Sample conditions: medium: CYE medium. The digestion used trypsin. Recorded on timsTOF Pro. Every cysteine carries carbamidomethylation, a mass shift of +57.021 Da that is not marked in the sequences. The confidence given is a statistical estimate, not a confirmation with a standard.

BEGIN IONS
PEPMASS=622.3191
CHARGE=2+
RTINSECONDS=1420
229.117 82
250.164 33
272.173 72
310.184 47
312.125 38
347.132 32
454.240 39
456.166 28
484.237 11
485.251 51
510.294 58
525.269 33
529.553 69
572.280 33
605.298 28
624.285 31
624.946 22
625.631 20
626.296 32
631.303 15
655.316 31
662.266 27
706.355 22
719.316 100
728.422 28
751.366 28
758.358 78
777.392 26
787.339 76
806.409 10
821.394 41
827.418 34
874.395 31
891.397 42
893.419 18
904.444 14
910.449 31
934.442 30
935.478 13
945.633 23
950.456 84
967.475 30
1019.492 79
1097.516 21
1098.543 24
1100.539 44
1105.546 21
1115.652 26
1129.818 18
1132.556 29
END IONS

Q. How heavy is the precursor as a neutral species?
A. The calculation (m/z − 1.00728) × 2 returns 1242.624 Da.

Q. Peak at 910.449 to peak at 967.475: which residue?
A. Peak-to-peak difference 57.026; matches glycine (G), residue mass 57.021.

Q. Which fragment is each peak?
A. 510.29 y4, 910.45 y7, 967.48 y8, 484.24 y8^2, 605.30 b5, 821.39 b7, 934.44 b8, 1097.52 b9, 893.42 y7-NH3, 950.46 y8-NH3

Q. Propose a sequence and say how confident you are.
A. {"LYGDRESLYK": "confident, 98%"}

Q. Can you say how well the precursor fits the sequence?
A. We calculate m/z 622.3195, so the error is -0.6 ppm.

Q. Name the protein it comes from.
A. Topoisomerase-4 subunit A (SAMN05444388_105220, A0A1M5P390), residues 419 to 428 (other genes whose proteins hold it: 1).

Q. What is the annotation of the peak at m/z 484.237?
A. m/z 484.237 is assigned as y8^2, that is, the last 8 residues (GDRESLYK), charge 2+.